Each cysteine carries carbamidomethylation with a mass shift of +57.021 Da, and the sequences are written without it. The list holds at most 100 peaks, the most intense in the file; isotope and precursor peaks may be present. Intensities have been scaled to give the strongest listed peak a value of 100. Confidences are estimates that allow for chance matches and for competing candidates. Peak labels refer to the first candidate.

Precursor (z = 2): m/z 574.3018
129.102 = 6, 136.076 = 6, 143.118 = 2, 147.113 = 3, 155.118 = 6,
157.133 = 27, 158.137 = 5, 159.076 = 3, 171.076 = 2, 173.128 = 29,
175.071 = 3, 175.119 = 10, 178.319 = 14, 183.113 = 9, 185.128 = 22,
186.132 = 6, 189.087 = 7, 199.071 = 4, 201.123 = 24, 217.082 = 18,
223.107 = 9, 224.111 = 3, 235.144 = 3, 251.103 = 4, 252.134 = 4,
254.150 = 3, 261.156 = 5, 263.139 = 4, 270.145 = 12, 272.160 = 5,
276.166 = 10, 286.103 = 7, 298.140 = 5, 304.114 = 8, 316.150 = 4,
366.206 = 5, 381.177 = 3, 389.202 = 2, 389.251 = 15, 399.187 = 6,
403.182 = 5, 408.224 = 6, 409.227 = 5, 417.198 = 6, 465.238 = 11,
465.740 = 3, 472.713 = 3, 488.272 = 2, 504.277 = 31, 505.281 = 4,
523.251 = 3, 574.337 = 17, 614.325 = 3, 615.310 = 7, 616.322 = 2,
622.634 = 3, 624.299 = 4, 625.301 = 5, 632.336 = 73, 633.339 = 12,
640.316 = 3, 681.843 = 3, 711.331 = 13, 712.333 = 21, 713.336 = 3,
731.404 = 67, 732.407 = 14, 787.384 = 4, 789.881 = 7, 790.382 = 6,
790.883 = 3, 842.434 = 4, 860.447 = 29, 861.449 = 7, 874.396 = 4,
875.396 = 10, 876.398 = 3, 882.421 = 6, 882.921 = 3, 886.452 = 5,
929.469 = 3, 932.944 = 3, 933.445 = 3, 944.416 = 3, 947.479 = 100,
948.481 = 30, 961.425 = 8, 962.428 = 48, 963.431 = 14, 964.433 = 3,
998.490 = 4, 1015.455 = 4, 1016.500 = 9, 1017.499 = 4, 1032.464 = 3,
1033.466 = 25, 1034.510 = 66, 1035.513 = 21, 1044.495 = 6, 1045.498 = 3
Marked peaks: 173.128 is a2 | 175.071 is internal SS | 175.119 is y1 | 183.113 is b2-H2O | 189.087 is internal SE-CO | 199.071 is internal SE-H2O | 201.123 is b2 | 217.082 is internal SE | 270.145 is b3-H2O | 276.166 is y2 | 286.103 is internal SSE-H2O | 298.140 is internal SEV-H2O | 304.114 is internal SSE | 316.150 is internal SEV | 366.206 is y6^2 | 389.202 is a4 | 389.251 is y3 | 399.187 is b4-H2O | 403.182 is internal SSEV | 417.198 is b4 | 465.238 is y8-H2O^2 | 465.740 is y8-H2O^2 isotope | 504.277 is y4 | 505.281 is y4 isotope | 614.325 is y5-H2O | 615.310 is y5-NH3 | 632.336 is y5 | 633.339 is y5 isotope | 731.404 is y6 | 732.407 is y6 isotope | 842.434 is y7-H2O | 860.447 is y7 | 861.449 is y7 isotope | 929.469 is y8-H2O | 947.479 is y8 | 948.481 is y8 isotope | 1016.500 is y9-H2O | 1017.499 is y9-H2O isotope | 1034.510 is y9 | 1035.513 is y9 isotope
Peptide: LSSEVQDITR
Certainty: near certain, 99%
Molecular formula: C47H82N14O19 | Calculated mass: 1146.5881 Da | Cleavages seen: 9 of 9
Looks chimeric with: IASYSTDFNK [z=2] - 147.113 is y1 | 185.128 is b2 | 261.156 is y2 | 272.160 is b3 | 408.224 is y3 | 523.251 is y4 | 624.299 is y5 | 711.331 is y6 | 874.396 is y7 | 961.425 is y8 | 1032.464 is y9

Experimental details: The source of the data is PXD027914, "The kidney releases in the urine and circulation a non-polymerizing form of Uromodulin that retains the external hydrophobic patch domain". Sample conditions: organism: Homo sapiens; method: Orbitrap Fusion Lumos, trypsin digest, EThcD. The proteins underwent trypsin digestion. MS2 fragmentation method: HCD.